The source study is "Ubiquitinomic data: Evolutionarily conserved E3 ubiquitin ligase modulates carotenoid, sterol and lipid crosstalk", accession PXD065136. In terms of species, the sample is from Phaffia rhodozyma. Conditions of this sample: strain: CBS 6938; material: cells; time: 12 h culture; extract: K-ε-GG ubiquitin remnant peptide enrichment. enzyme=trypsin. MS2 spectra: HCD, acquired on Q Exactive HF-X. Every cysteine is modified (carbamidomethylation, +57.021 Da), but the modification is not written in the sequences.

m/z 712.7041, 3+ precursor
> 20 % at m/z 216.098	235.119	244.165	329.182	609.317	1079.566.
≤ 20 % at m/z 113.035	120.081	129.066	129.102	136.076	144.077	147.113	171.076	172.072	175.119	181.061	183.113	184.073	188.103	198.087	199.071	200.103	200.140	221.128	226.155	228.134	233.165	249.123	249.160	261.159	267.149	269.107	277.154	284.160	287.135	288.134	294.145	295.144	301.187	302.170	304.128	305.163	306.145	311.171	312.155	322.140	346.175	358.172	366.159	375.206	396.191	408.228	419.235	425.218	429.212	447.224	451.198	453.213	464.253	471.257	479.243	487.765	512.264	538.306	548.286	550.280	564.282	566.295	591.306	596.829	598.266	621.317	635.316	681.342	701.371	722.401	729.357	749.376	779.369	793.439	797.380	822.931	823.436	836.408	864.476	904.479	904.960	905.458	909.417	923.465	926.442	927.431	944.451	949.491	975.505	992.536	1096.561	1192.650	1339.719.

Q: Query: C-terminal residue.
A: Lysine (K).

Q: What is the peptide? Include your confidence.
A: TNLYGTFFLSQAAIPHMPK, probability 0.99

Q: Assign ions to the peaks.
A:
ion	m/z
imm(F)	120.081
y1-H2O	129.102
imm(Y)	136.076
y1	147.113
a2	188.103
b2-H2O	198.087
b2-NH3	199.071
QA internal	200.103
NL-CO internal	200.140
b2	216.098
TF-CO internal	221.128
y2-H2O	226.155
NL internal	228.134
FL-CO internal	233.165
PH internal	235.119
y2	244.165
TF internal	249.123
LY-CO internal	249.160
FL internal	261.159
FF-CO internal	267.149
HM internal	269.107
LY internal	277.154
SQA internal	287.135
GTF-H2O internal	288.134
FF internal	295.144
a3	301.187
YGT-H2O internal	304.128
y5 2+	305.163
GTF internal	306.145
b3-H2O	311.171
b3-NH3	312.155
YGT internal	322.140
b3	329.182
SQAA internal	358.172
PHM internal	366.159
y3	375.206
TFF internal	396.191
FFL internal	408.228
GTFF internal	453.213
IPHM internal	479.243
y4	512.264
y11 2+	596.829
y5	609.317
y6	722.401
b7-H2O	779.369
y7	793.439
b7	797.380
y15 2+	822.931
y15 2+ 13C	823.436
y8	864.476
b8-H2O	926.442
b8-NH3	927.431
b8	944.451
y9-NH3	975.505
y9	992.536
y10	1079.566
y11	1192.650
y12	1339.719

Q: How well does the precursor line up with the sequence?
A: Error in ppm: +1.4 (calculated m/z 712.7031).

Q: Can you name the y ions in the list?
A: y1, y2, y3, y4, y5, y6, y7, y8, y9, y10, y11, y12 and y15.

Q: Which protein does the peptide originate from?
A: Reductases with broad range of substrate specificities (A0A0F7SFW9), residues 187 to 205.

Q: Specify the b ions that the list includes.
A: b2, b3, b7 and b8.